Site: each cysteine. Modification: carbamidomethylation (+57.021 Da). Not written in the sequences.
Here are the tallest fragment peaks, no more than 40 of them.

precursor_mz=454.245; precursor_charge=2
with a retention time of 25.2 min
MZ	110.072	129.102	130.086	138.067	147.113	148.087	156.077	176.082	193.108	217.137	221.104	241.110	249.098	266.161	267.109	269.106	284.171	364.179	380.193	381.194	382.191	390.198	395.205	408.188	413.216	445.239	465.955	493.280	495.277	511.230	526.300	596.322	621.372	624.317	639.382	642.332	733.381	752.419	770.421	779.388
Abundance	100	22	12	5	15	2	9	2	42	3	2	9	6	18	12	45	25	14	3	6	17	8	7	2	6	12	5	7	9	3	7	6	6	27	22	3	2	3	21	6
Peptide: HMIIEHK (medium, 65%) or HMLLEHK (very low, 35%)
Neutral mass: 906.475 Da
Marked peaks (top candidate): H immonium (110.07) | y1-H2O (129.10) | y1-NH3 (130.09) | y1 (147.11) | a2 (241.11) | internal-EH-H2O (249.10) | y2-H2O (266.16) | internal-EH (267.11) | b2 (269.11) | y2 (284.17) | b3-H2O (364.18) | internal-IEH (380.19) | b6^2 (381.19) | b3 (382.19) | y3-H2O (395.21) | y3 (413.22) | precursor-H2O^2 (445.24) | internal-IIEH (493.28) | b4 (495.28) | y4 (526.30) | a5 (596.32) | y5-H2O (621.37) | b5 (624.32) | y5 (639.38) | y6-H2O (752.42) | y6 (770.42)

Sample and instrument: The origin of the sample is Homo sapiens. The digestion used trypsin. Fragmentation technique: HCD.